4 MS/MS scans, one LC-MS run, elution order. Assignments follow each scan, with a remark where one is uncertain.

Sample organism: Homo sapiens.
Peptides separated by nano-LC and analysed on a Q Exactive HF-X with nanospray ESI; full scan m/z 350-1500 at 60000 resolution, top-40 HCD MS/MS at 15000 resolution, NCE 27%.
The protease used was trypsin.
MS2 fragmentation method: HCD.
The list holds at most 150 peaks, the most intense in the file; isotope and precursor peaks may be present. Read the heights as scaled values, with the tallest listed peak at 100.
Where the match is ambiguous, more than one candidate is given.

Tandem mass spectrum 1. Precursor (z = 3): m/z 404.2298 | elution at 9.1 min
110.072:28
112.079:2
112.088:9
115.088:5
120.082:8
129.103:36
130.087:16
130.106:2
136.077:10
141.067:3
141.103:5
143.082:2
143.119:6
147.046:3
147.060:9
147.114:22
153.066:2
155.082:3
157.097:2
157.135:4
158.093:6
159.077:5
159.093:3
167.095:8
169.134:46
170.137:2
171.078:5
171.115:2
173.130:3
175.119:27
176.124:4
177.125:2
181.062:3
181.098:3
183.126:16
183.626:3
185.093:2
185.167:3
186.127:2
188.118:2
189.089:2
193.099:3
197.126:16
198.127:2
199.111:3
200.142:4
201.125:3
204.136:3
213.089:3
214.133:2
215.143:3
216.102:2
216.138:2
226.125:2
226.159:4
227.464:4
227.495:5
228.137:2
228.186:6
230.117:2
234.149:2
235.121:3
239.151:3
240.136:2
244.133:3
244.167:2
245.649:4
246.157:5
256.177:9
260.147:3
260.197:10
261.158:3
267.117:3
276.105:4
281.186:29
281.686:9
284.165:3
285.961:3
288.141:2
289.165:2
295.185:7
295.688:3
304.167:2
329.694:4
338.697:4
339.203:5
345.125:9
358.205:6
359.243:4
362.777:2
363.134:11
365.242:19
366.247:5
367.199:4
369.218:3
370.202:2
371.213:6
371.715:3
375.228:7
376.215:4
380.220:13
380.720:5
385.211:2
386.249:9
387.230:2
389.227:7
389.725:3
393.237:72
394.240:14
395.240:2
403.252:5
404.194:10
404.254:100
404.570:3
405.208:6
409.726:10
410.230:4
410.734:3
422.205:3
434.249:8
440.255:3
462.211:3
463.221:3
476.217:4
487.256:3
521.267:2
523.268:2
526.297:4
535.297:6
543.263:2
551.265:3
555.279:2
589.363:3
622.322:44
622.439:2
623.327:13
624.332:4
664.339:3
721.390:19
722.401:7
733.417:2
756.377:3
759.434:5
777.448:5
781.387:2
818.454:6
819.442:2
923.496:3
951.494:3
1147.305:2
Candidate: RVHPVSTM(cam)VK
Conf.: leaning
Fragment annotation:
imm. H	110.072
imm. R-NH3	112.088
b2-NH3 2+	120.082
y1-H2O	129.103
y1-NH3	130.087
y1-H2O iso1	130.106
y1	147.114
ST-H2O internal	171.078
b3-H2O 2+	188.118
ST internal	189.089
b3 2+	197.126
a2	228.186
HP internal	235.121
b2-NH3	239.151
b4 2+	245.649
b2	256.177
M(cam)V internal	288.141
b5 2+	295.185
b5 2+ iso1	295.688
b6-H2O 2+	329.694
b6 2+	338.697
a3	365.242
a3 iso1	366.247
b3-H2O	375.228
b3-NH3	376.215
b7-H2O 2+	380.220
b7-H2O 2+ iso1	380.720
PVST internal	385.211
b7 2+	389.227
b7 2+ iso1	389.725
b3	393.237
b3 iso1	394.240
b3 iso2	395.240
y7 2+	409.726
y7 2+ iso1	410.230
y7 2+ iso2	410.734
y3	434.249
VSTM(cam) internal	476.217
y4	535.297
b5	589.363
y5	622.322
y5 iso1	623.327
y5 iso2	624.332
y6	721.390
b7-H2O	759.434
b7	777.448
y7	818.454

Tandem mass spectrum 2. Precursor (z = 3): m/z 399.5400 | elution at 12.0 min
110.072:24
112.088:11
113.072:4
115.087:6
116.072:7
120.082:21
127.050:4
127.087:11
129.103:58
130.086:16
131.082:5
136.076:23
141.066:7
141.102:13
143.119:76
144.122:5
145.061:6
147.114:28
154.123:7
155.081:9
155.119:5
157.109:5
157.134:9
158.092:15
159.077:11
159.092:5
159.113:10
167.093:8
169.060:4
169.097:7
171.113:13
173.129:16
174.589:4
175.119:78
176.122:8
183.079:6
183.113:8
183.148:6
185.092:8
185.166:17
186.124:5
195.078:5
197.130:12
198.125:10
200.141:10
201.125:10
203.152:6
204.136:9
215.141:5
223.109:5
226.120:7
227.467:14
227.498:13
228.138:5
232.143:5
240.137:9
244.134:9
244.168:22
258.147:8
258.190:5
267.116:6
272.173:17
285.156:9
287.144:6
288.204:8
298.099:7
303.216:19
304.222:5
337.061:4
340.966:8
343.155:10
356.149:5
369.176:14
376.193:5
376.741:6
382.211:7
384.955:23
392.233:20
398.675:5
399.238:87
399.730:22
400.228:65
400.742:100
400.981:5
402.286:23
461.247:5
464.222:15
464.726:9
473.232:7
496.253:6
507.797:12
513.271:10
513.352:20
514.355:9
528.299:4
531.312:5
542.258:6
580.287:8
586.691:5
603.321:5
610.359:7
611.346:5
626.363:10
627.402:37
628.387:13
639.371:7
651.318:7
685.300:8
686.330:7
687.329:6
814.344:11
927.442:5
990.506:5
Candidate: LGVIED(cam)HSNR
Conf.: doubtful
Runners-up: LGVIEDH(cam)SNR - doubtful
Too few site-determining ions to place the modification firmly.
Fragment annotation (best match):
imm. H	110.072
imm. R-NH3	112.088
a2	143.119
a2 iso1	144.122
y1-H2O	157.109
y1-NH3	158.092
b2	171.113
y1	175.119
y1 iso1	176.122
y5 2+	343.155
y3	376.193
y7 2+	464.222
y7 2+ iso1	464.726
y9 2+	542.258
y5	685.300
y6	814.344
y7	927.442

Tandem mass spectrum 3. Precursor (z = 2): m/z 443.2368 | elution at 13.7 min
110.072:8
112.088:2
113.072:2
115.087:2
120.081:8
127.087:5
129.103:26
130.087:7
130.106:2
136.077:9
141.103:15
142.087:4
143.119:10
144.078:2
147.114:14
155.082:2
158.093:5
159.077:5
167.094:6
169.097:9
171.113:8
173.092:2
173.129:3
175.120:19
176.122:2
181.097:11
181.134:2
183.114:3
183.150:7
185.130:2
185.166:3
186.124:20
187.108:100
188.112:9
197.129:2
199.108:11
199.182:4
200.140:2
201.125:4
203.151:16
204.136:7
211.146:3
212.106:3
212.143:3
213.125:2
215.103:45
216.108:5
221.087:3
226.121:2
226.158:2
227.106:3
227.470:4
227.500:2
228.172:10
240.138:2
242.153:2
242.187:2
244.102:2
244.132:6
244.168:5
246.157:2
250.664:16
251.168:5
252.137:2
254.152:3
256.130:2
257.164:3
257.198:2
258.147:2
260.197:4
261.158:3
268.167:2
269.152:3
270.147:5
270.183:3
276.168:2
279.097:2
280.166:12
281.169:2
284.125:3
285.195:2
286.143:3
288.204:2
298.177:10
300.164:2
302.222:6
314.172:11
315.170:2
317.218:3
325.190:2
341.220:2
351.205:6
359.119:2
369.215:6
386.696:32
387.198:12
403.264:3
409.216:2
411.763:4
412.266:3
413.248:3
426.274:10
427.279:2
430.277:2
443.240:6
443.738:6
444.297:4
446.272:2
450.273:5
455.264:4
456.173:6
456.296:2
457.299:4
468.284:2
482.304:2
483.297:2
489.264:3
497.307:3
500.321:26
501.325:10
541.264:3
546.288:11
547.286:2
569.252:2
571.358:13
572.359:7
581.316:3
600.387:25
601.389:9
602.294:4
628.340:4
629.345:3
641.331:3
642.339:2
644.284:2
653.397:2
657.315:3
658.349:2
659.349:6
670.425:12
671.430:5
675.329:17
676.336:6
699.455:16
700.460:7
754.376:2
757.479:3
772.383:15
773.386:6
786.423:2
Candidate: LPEGD(cam)LGK
Conf.: leaning
Fragment annotation:
y1-H2O	129.103
y1-NH3	130.087
y1-H2O iso1	130.106
y1	147.114
a2	183.150
y2-H2O	186.124
y2-NH3	187.108
y2-NH3 iso1	188.112
y2	204.136
b2	211.146
PEG internal	284.125
y3	317.218
EGD(cam) internal	359.119
y7 2+	386.696
y7 2+ iso1	387.198
prec 2+	443.240
prec 2+ iso1	443.738
PEGD(cam) internal	456.173
y4	489.264
a5	541.264
y5	546.288
y5 iso1	547.286
b5	569.252
y6-H2O	657.315
y6	675.329
y6 iso1	676.336
y7-H2O	754.376
y7	772.383
y7 iso1	773.386

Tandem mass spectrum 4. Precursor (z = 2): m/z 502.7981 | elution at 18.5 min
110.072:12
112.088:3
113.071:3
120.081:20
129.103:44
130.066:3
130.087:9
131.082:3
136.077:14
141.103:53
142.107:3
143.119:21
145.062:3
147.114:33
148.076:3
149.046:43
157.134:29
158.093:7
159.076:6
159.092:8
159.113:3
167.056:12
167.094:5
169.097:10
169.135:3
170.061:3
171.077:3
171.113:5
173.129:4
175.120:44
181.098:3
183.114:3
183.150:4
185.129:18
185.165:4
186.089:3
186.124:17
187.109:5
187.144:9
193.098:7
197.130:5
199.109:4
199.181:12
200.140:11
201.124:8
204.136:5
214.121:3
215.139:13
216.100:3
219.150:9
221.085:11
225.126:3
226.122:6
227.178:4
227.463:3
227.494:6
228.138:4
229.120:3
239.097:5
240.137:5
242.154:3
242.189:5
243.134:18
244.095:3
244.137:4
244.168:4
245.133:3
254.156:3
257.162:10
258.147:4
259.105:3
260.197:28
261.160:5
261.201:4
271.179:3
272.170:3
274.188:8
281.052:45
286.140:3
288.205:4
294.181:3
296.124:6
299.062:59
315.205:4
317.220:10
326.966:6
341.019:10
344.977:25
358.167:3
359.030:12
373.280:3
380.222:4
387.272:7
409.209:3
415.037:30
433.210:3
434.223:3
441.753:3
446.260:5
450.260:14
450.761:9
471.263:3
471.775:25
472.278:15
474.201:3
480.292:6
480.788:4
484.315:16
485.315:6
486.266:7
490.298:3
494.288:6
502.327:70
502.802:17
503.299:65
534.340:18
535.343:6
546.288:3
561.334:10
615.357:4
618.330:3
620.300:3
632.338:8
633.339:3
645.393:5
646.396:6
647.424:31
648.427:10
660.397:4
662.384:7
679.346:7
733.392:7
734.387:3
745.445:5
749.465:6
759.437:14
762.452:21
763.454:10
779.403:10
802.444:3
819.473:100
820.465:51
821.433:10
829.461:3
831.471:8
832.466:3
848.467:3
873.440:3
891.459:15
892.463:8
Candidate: (cam)-KGDIFLVR
Conf.: leaning
Runners-up: K(cam)GDIFLVR - doubtful
Too few site-determining ions to place the modification firmly.
Fragment annotation (best match):
imm. R-NH3	112.088
imm. F	120.081
y1-NH3	158.093
y1	175.120
b1	186.124
b2-NH3	226.122
y2-NH3	257.162
y2	274.188
GDI internal	286.140
y3	387.272
GDIF internal	433.210
prec-NH3 2+	494.288
prec 2+	502.802
y4	534.340
y4 iso1	535.343
b5	618.330
y5	647.424
y5 iso1	648.427
y6	762.452
y6 iso1	763.454
y7-NH3	802.444
y7	819.473